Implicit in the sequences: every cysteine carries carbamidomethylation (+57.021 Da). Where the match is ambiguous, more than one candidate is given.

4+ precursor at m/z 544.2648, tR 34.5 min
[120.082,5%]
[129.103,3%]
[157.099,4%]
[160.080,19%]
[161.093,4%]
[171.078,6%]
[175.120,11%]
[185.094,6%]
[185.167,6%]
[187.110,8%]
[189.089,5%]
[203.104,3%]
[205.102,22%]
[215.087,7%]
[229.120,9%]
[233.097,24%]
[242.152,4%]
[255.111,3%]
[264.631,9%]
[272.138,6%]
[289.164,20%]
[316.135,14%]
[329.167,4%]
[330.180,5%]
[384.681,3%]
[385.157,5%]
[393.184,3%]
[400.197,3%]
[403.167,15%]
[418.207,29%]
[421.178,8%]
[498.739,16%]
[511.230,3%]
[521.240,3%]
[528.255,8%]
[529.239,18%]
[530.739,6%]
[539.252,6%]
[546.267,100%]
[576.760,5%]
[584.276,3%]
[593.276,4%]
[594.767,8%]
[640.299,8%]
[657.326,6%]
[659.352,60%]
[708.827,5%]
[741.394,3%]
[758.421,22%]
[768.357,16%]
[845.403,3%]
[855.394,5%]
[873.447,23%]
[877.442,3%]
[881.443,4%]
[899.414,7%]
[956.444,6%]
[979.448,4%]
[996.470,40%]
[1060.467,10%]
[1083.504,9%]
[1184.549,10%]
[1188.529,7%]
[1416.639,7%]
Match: MTTSPPKDSDQLDVIQENR [secure]
Modifications: none; Chemical formula: C89H148N26O35S; Share of listed intensity explained: 71%; Bonds covered: 11 of 18; Neutral mass: 2173.030 Da
Annotation: 546.267 [y4], 659.352 [y5], 418.207 [y3], 233.097 [b2], 873.447 [y7], 758.421 [y6], 205.102 [a2], 289.164 [y2], 529.239 [y4-NH3], 403.167 [b4-H2O], 316.135 [b3-H2O], 175.120 [y1], 1060.467 [b10], 264.631 [y4-H2O++], 229.120 [internal LD], 594.767 [b11++], 528.255 [y4-H2O], 421.178 [b4], 640.299 [internal PPKDSD], 1416.639 [b13], 215.087 [b2-H2O], 1188.529 [b11], 530.739 [b10++], 185.094 [internal SP], 272.138 [y2-NH3], 171.078 [internal TS-H2O], 189.089 [internal TS], 330.180 [y5++], 708.827 [b13++], 161.093 [internal TS-CO], 157.099 [internal SP-CO], 242.152 [internal QL], 393.184 [a4], 203.104 [internal TT], 400.197 [y3-H2O], 741.394 [y6-NH3], 877.442 [y15++]

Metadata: Proteins were proteolysed with trypsin. Instrument used: Orbitrap Exploris 480. Fragmentation used: HCD.